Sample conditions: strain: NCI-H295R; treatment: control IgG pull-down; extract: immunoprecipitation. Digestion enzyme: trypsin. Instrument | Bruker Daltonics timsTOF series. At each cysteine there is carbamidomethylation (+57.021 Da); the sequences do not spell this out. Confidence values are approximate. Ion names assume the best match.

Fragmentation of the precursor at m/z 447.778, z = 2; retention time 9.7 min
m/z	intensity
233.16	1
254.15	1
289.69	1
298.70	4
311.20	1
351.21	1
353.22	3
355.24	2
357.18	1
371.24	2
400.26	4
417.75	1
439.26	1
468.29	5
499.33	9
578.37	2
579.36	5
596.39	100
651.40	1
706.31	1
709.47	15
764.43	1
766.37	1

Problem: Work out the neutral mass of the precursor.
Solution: Applying (m/z − 1.00728) × 2 yields 893.541 Da.

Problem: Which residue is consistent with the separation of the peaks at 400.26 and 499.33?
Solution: A gap of 99.07 fits valine (V), residue mass 99.07.

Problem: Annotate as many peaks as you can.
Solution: 298.70 is y5++ | 355.24 is y6++ | 400.26 is y3+ | 439.26 is parent-NH3++ | 499.33 is y4+ | 579.36 is y5-NH3+ | 596.39 is y5+ | 651.40 is b6+ | 709.47 is y6+

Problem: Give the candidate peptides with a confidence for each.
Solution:
1. ANIPVRPK (prob. 99%)

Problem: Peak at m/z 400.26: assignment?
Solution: The peak at m/z 400.26 is assigned to y3+, which represents the last 3 residues (RPK), charge 1+.

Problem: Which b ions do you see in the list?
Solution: b6.

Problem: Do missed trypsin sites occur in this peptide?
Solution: Missed cleavages: none.

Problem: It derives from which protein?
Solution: GAS2-like protein 3 (GAS2L3, Q86XJ1), residues 505 to 512.